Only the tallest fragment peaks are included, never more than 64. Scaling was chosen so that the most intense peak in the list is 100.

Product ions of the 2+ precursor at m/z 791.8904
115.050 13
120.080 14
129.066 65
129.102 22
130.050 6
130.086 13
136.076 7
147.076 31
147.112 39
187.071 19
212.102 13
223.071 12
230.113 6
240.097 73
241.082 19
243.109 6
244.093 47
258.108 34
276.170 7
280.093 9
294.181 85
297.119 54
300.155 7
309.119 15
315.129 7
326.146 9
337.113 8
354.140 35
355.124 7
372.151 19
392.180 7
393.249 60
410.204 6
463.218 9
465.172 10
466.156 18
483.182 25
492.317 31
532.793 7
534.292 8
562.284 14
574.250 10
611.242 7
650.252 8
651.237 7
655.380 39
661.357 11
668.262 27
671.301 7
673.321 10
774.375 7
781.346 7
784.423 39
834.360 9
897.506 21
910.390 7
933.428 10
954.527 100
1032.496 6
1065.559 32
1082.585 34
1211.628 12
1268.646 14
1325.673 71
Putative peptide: EQGGEQGLEYVVFK (very strong)
PTMs: none
Elemental formula: C71H107N17O24
Matched intensity: 78%
Bonds covered: 12 of 13
Residues the ladder does not order: E1-Q2
Labelled peaks: 147.11 is y1 +K, 294.18 is y2 +F, 393.25 is y3 +V, 492.32 is y4 +V, 655.38 is y5 +Y, 784.42 is y6 +E, 897.51 is y7 +L, 954.53 is y8 +G, 1082.59 is y9 +Q, 1211.63 is y10 +E, 1268.65 is y11 +G, 1325.67 is y12 +G, 258.11 is b2 +EQ, 315.13 is b3 +G, 372.15 is b4 +G, 129.10 is y1-H2O, 130.09 is y1-NH3, 276.17 is y2-H2O, 1065.56 is y9-NH3, 532.79 is y9-H2O^2+, 240.10 is b2-H2O, 241.08 is b2-NH3, 297.12 is b3-H2O, 354.14 is b4-H2O, 355.12 is b4-NH3, 483.18 is b5-H2O, 611.24 is b6-H2O, 668.26 is b7-H2O, 781.35 is b8-H2O, 910.39 is b9-H2O, 230.11 is a2, 115.05 is internal GG, 187.07 is internal GE, 243.11 is internal QGG, 244.09 is internal GGE, 300.16 is internal GLE, 392.18 is internal EYV, 463.22 is internal GLEY, 120.08 is F immonium, 136.08 is Y immonium

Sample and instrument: Conditions of this sample: organism: Glycine max; material: soybean protein isolate; extract: alkaline extraction, acid precipitation, soluble at pH 7.2, ultrafiltration 3 kDa. Cleaved with trypsin. The instrument in this experiment was Orbitrap Exploris 480; ions were fragmented by HCD.